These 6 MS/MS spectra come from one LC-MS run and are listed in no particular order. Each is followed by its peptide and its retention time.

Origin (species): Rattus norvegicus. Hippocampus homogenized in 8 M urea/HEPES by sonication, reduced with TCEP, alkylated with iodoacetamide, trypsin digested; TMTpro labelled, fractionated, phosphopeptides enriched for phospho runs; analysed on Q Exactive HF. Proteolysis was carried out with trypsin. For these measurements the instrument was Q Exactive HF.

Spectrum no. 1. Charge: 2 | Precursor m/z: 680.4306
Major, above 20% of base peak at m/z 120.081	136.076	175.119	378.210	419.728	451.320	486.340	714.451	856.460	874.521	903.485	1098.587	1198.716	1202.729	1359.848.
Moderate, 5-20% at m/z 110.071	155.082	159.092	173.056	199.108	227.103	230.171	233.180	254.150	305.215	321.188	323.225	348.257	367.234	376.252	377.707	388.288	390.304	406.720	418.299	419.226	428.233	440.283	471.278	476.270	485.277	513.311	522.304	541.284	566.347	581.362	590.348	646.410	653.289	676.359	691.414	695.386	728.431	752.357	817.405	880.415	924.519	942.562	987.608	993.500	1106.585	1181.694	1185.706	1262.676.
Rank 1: (+304.21)-ILDLDLVVR, probability 99%
Ions assigned: 175.119 (y(1)+); 486.340 (y(4)+); 714.451 (y(6)+); 942.562 (y(8)+); 418.299 (b(1)+); 646.410 (b(3)+); 874.521 (b(5)+); 987.608 (b(6)+); 390.304 (a(1)+); 1359.848 (parent+); 305.215 (tag ion)
Retention time: 93.2 min

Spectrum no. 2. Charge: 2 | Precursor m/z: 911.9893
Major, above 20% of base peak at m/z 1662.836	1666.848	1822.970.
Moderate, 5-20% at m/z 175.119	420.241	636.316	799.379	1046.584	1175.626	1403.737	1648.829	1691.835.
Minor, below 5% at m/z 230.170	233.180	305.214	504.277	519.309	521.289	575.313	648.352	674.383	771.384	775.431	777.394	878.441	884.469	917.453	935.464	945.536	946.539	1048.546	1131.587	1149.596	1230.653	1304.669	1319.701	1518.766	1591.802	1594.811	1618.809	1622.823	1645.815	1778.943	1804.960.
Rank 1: (+304.21)-DVEETGITVASLER, probability 99%
Ions assigned: 175.119 (y(1)+); 504.277 (y(4)+); 575.313 (y(5)+); 674.383 (y(6)+); 775.431 (y(7)+); 945.536 (y(9)+); 1046.584 (y(10)+); 1175.626 (y(11)+); 1304.669 (y(12)+); 1403.737 (y(13)+); 420.241 (b(1)+); 519.309 (b(2)+); 648.352 (b(3)+); 777.394 (b(4)+); 878.441 (b(5)+); 935.464 (b(6)+); 1048.546 (b(7)+); 1149.596 (b(8)+); 1319.701 (b(10)+); 917.453 (b(6)-H2O+); 1131.587 (b(8)-H2O+); 1230.653 (b(9)-H2O+); 1822.970 (parent+); 305.214 (tag ion)
Retention time: 67.4 min

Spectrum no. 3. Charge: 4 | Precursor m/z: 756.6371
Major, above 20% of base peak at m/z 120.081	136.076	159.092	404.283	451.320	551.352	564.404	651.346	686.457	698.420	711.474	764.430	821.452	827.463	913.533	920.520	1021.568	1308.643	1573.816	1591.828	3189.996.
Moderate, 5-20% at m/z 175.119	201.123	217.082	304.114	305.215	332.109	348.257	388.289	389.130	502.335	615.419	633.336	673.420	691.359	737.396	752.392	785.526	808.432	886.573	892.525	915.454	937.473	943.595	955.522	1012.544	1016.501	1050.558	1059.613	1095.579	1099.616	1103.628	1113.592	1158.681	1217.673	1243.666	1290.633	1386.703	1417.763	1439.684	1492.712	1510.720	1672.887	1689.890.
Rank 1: (+304.21)-VFFEQGTYQC(+57.02)LENC(+57.02)GTVALTIIR, probability 99%
Ions assigned: 175.119 (y(1)+); 502.335 (y(4)+); 615.419 (y(5)+); 686.457 (y(6)+); 785.526 (y(7)+); 886.573 (y(8)+); 943.595 (y(9)+); 1103.628 (y(10)+); 1217.673 (y(11)+); 404.283 (b(1)+); 551.352 (b(2)+); 698.420 (b(3)+); 827.463 (b(4)+); 955.522 (b(5)+); 1012.544 (b(6)+); 1113.592 (b(7)+); 1095.579 (b(7)-H2O+); 1386.703 (b(9)-H2O+); 120.081 (F immonium); 136.076 (Y immonium); 305.215 (tag ion)
Retention time: 98.5 min

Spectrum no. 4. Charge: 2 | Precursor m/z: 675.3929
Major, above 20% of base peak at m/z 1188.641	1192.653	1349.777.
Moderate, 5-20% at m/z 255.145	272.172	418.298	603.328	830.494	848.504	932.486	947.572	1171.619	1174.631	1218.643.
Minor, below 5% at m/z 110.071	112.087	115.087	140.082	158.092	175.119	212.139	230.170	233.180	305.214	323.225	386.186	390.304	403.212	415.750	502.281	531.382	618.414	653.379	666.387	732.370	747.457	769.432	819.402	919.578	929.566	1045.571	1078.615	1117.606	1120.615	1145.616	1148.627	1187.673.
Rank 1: (+304.21)-LLSETVMPR, probability 99%
Ions assigned: 175.119 (y(1)+); 272.172 (y(2)+); 403.212 (y(3)+); 502.281 (y(4)+); 603.328 (y(5)+); 732.370 (y(6)+); 819.402 (y(7)+); 932.486 (y(8)+); 418.298 (b(1)+); 531.382 (b(2)+); 618.414 (b(3)+); 747.457 (b(4)+); 848.504 (b(5)+); 947.572 (b(6)+); 1078.615 (b(7)+); 158.092 (y(1)-NH3+); 255.145 (y(2)-NH3+); 386.186 (y(3)-NH3+); 830.494 (b(5)-H2O+); 929.566 (b(6)-H2O+); 390.304 (a(1)+); 919.578 (a(6)+); 666.387 (parent-H2O++); 1349.777 (parent+); 112.087 (R-NH3 immonium); 305.214 (tag ion)
Retention time: 67.6 min

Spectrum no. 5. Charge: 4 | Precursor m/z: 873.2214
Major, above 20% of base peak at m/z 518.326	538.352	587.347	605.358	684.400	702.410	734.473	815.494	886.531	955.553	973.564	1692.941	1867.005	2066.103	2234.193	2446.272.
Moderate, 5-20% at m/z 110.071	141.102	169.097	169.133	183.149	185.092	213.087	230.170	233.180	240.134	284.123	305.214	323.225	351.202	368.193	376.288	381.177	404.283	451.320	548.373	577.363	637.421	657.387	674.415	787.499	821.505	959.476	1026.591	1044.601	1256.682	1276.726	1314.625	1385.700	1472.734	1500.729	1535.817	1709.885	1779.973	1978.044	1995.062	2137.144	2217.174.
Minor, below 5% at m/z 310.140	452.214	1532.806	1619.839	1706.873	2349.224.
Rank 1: (+304.21)-VNSPLASAPDPAAQSSPYRPQMVSPVSK(+304.21), probability 99%
Ions assigned: 451.320 (y(1)+); 538.352 (y(2)+); 637.421 (y(3)+); 734.473 (y(4)+); 821.505 (y(5)+); 1276.726 (y(9)+); 1692.941 (y(12)+); 1779.973 (y(13)+); 1867.005 (y(14)+); 1995.062 (y(15)+); 2066.103 (y(16)+); 2137.144 (y(17)+); 2234.193 (y(18)+); 2349.224 (y(19)+); 2446.272 (y(20)+); 404.283 (b(1)+); 518.326 (b(2)+); 605.358 (b(3)+); 702.410 (b(4)+); 815.494 (b(5)+); 886.531 (b(6)+); 973.564 (b(7)+); 1044.601 (b(8)+); 1256.682 (b(10)+); 1978.044 (y(15)-NH3+); 2217.174 (y(18)-NH3+); 587.347 (b(3)-H2O+); 684.400 (b(4)-H2O+); 955.553 (b(7)-H2O+); 1026.591 (b(8)-H2O+); 376.288 (a(1)+); 577.363 (a(3)+); 674.415 (a(4)+); 787.499 (a(5)+); 141.102 (internal-AP-CO); 169.097 (internal-AP); 185.092 (internal-SP); 213.087 (internal-PD); 240.134 (internal-PAA); 284.123 (internal-APD); 310.140 (internal-PDP); 368.193 (internal-PAAQ); 381.177 (internal-APDP); 452.214 (internal-PDPAA); 305.214 (tag ion)
Retention time: 69.2 min

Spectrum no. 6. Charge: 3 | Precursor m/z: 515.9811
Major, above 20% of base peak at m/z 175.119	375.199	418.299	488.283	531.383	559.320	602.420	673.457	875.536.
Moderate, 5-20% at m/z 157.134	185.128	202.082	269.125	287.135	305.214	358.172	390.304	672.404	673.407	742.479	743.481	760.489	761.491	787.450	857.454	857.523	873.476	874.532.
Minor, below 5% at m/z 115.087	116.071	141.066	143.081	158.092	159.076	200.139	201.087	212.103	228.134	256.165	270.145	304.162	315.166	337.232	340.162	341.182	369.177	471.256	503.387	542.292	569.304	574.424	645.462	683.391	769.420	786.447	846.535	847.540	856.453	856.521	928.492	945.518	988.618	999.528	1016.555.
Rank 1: (+304.21)-IIAASNIALAER, probability 99%
Ions assigned: 175.119 (y(1)+); 304.162 (y(2)+); 375.199 (y(3)+); 488.283 (y(4)+); 559.320 (y(5)+); 672.404 (y(6)+); 786.447 (y(7)+); 873.476 (y(8)+); 418.299 (b(1)+); 531.383 (b(2)+); 602.420 (b(3)+); 673.457 (b(4)+); 760.489 (b(5)+); 874.532 (b(6)+); 158.092 (y(1)-NH3+); 287.135 (y(2)-NH3+); 358.172 (y(3)-NH3+); 471.256 (y(4)-NH3+); 542.292 (y(5)-NH3+); 769.420 (y(7)-NH3+); 856.453 (y(8)-NH3+); 742.479 (b(5)-H2O+); 856.521 (b(6)-H2O+); 390.304 (a(1)+); 503.387 (a(2)+); 574.424 (a(3)+); 645.462 (a(4)+); 846.535 (a(6)+); 115.087 (internal-AA-CO); 141.066 (internal-AS-H2O); 143.081 (internal-AA); 157.134 (internal-IA-CO); 159.076 (internal-AS); 185.128 (internal-IA); 200.139 (internal-NI-CO); 201.087 (internal-AE); 202.082 (internal-SN); 228.134 (internal-NI); 256.165 (internal-IAA); 315.166 (internal-SNI); 305.214 (tag ion)
Retention time: 71.1 min